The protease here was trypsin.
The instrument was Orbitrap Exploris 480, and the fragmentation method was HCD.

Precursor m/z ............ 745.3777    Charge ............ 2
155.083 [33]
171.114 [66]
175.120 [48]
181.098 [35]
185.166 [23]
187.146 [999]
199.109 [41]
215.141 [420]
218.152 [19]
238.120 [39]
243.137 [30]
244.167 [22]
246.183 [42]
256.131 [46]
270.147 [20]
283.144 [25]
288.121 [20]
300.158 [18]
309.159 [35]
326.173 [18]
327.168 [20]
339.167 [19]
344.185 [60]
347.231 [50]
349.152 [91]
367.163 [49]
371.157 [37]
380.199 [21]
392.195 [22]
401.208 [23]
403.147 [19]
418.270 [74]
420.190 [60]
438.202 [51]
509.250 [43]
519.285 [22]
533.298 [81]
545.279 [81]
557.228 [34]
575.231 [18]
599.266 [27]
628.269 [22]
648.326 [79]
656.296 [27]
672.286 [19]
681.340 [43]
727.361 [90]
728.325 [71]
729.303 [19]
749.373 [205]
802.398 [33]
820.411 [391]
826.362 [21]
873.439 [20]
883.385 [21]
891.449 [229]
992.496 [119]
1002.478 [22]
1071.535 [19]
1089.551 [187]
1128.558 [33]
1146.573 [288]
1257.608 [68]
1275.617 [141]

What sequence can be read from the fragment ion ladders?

For the precursor at m/z 745.3777 in charge state 2+, the neutral mass is 1488.741 Da.

y ladder (C-terminus first), start = water + proton (19.018):
y2 246.183: +227.165 = a gap, perhaps K + V
y3 347.231: +101.048 = T
y4 418.270: +71.039 = A
y5 533.298: +115.028 = D
y6 648.326: +115.028 = D
y7 749.373: +101.047 = T
y8 820.411: +71.038 = A
y9 891.449: +71.038 = A
y10 992.496: +101.047 = T
y11 1089.551: +97.055 = P
y12 1146.573: +57.022 = G
y13 1275.617: +129.044 = E
The whole peptide (MH+) lies 214.13 above the last y ion, matching a gap, perhaps L/I + T

Starting from a proton (1.007), the b series reads from the N-terminus:
b2 215.141: +214.134 = a gap, perhaps L/I + T
b3 344.185: +129.044 = E
b4 401.208: +57.023 = G

Combined: <214.134>EGPTAATDDAT<227.165>. These steps give only the mass of each gap.

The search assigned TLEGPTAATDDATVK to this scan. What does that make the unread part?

TL weighs 214.132, for the gap of 214.134.
VK weighs 227.163, for the gap of 227.165.
Peptide mass: 1488.731 Da (calculated).

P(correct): 0.99
Matched peaks:
155.08 → internal GP
171.11 → internal PT-28
181.10 → internal PT-18
187.15 → a2
199.11 → internal PT
215.14 → b2
238.12 → internal GPT-18
243.14 → internal LE
246.18 → y2
256.13 → internal GPT
270.15 → internal PTA
288.12 → internal ATD
300.16 → internal LEG
326.17 → b3-18
327.17 → internal GPTA
344.19 → b3
347.23 → y3
401.21 → b4
403.15 → internal ATDD
418.27 → y4
533.30 → y5
545.28 → y11(2+)
648.33 → y6
749.37 → y7
802.40 → y8-18
820.41 → y8
873.44 → y9-18
891.45 → y9
992.50 → y10
1071.54 → y11-18
1089.55 → y11
1128.56 → y12-18
1146.57 → y12
1257.61 → y13-18
1275.62 → y13